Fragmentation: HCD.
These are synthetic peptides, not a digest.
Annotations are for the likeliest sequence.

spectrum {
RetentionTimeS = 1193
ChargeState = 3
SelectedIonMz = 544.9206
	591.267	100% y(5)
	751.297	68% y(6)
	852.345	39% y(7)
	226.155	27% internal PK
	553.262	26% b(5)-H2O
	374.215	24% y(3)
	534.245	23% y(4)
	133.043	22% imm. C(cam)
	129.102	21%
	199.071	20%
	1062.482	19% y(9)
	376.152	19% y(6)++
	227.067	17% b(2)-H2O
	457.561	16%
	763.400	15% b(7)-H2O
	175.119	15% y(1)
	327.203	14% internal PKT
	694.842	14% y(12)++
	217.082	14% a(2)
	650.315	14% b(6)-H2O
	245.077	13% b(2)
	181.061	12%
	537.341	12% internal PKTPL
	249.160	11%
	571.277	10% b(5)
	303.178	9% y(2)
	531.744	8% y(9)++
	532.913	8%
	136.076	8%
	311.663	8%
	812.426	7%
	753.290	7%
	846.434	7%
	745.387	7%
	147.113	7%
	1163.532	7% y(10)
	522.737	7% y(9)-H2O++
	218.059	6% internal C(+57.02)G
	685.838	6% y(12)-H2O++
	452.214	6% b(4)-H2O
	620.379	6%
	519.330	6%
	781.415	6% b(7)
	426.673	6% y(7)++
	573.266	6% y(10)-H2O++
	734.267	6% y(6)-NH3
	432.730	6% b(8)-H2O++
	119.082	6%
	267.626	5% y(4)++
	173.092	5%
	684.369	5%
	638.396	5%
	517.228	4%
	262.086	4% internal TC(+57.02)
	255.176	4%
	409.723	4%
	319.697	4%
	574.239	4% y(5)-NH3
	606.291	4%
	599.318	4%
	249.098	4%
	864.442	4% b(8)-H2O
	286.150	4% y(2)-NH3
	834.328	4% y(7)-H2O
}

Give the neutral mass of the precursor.
That works out to 1631.740 Da: (m/z − 1.00728) × 3.

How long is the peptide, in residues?
Number of residues: 14.

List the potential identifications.
EDPKTPLTC(+57.02)GC(+57.02)AQR
Match confidence: 0.99

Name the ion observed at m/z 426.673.
Peak m/z 426.673 -> y(7)++: the last 7 residues (TCGCAQR), charge 2+.

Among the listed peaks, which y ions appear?
y1, y2, y3, y4, y5, y6, y7, y9, y10 and y12.

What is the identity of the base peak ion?
The identity of the m/z 591.267 peak is y(5): the last 5 residues (GCAQR), charge 1+.